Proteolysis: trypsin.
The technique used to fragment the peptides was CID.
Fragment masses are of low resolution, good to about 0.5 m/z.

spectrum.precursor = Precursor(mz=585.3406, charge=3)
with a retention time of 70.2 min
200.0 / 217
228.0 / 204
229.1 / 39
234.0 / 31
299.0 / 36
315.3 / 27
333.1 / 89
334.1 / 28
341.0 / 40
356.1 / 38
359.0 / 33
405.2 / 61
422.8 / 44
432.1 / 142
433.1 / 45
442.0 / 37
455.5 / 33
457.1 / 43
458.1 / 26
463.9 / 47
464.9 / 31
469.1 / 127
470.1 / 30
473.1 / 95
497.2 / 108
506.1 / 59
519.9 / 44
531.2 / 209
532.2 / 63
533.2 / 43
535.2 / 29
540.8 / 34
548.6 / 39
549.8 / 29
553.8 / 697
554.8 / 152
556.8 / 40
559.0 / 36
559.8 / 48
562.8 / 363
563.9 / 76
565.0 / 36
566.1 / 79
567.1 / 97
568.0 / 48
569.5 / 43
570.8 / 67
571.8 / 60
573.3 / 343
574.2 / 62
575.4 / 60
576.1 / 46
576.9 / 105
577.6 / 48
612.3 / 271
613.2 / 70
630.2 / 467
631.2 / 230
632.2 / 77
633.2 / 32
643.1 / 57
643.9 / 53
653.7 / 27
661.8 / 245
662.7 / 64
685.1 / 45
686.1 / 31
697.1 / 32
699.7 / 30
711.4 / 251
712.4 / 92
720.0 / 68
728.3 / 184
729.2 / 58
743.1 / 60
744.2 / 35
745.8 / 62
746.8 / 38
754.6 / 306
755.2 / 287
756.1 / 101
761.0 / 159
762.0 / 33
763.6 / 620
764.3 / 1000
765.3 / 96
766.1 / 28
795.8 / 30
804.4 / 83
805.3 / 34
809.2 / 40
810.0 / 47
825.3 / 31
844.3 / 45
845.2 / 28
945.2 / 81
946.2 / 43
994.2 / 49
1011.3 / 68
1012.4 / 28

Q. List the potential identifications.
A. NIAGLNPETTLVVVVSK
Conf.: 0.99

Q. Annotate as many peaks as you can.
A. a(2) 200.0 | b(2) 228.0 | y(2) 234.0 | b(3) 299.0 | y(3) 333.1 | b(4) 356.1 | y(4) 432.1 | y(4)+i 433.1 | b(5) 469.1 | b(5)+i 470.1 | y(9)(2+) 473.1 | b(10)-H2O(2+) 497.2 | y(5) 531.2 | y(5)+i 532.2 | b(11)-H2O(2+) 553.8 | b(11)(2+) 562.8 | b(12)(2+) or y(6)-H2O 612.3 | y(6) 630.2 | y(6)+i 631.2 | b(13)(2+) 661.8 | b(14)(2+) 711.4 | y(14)(2+) 728.3 | y(15)-NH3(2+) or y(15)-H2O(2+) 755.2 | b(15)(2+) 761.0 | y(15)(2+) 764.3 | b(16)(2+) 804.4 | b(8) 809.2 | b(10) 1011.3 | b(10)+i 1012.4